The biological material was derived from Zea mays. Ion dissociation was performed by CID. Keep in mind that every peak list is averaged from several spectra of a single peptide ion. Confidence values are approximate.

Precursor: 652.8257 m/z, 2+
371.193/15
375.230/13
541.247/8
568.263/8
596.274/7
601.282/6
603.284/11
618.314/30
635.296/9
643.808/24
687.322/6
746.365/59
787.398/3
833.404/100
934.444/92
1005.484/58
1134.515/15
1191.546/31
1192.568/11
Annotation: 375.23: y3 +ISR; 618.31: y5 +QD; 746.37: y6 +Q; 833.40: y7 +S; 934.44: y8 +T; 1005.48: y9 +A; 1134.52: y10 +E; 1191.55: y11 +G; 596.27: y11++; 371.19: b4; 687.32: b7 +TSQ; 601.28: y5-NH3; 541.25: b6-H2O; 643.81: precursor-H2O++; 1192.57: y11 isotope
Proposed sequence: IGEATSQQDISR (confidence 99%)
Calculated monoisotopic mass: 1303.6368 Da | Matched intensity: 94%